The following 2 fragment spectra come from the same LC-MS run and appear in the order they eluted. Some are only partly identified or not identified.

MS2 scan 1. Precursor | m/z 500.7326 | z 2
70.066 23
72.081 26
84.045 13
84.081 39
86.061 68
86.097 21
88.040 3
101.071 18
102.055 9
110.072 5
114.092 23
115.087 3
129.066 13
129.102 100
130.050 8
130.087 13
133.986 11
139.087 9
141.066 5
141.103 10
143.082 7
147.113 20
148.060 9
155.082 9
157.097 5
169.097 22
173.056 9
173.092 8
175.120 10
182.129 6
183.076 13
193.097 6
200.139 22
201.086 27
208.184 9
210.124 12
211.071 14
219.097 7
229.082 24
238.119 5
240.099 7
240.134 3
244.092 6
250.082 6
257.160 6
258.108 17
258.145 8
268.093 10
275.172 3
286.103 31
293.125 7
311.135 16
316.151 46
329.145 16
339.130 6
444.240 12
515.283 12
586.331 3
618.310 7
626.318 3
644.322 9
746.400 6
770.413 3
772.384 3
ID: (ac)-ADGAEAKPAE
Reliability: likely
Fragment ions: imm P at 70.066, imm E-H2O at 84.045, imm K-NH3 at 84.081, a1 at 86.061, imm D at 88.040, imm E at 102.055, y1-H2O at 130.050, y1 at 148.060, a2 at 201.086, b2-H2O at 211.071, y2 at 219.097, b2 at 229.082, internal DGA at 244.092, a3 at 258.108, y5^2 at 258.145, b3-H2O at 268.093, b3 at 286.103, y3 at 316.151, internal GAEA at 329.145, b4-H2O at 339.130, y5 at 515.283, y6-H2O at 626.318, y6 at 644.322, y8 at 772.384

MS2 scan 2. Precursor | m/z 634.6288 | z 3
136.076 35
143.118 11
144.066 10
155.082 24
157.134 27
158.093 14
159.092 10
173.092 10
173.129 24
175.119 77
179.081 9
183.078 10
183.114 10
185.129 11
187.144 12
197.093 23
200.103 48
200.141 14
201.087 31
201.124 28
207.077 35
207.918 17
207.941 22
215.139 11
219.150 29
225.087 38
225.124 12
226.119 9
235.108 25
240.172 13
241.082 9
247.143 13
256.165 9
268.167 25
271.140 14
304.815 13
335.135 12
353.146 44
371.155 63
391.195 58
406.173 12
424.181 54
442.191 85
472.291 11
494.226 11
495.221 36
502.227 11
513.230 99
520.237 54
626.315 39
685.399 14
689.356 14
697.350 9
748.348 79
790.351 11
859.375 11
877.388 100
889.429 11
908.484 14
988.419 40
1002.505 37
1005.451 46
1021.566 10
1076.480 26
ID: (ac)-EAQAALAEAQEDLESER
Reliability: likely
Fragment ions: a1 at 144.066, internal AL-CO at 157.134, y1-NH3 at 158.093, internal AE-CO at 173.092, y1 at 175.119, internal AE-H2O at 183.078, internal AL at 185.129, internal AQ at 200.103, internal AE at 201.087, b2-H2O at 225.087, internal AAL at 256.165, internal AQA at 271.140, b3-H2O at 353.146, b3 at 371.155, y3 at 391.195, b4-H2O at 424.181, b4 at 442.191, y8-H2O^2 at 494.226, b5-H2O at 495.221, y4-H2O at 502.227, b5 at 513.230, y4 at 520.237, b6 at 626.315, b7 at 697.350, y6 at 748.348, y7-H2O at 859.375, y7 at 877.388, y8-NH3 at 988.419, y8 at 1005.451, y9 at 1076.480

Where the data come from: Taxon: Homo sapiens. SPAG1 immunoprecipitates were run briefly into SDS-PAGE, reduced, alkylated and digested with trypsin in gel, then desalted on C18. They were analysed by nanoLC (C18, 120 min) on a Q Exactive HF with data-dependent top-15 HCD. The sample was digested using trypsin. Mass spectrometer: Q Exactive HF. Fragmentation method: HCD.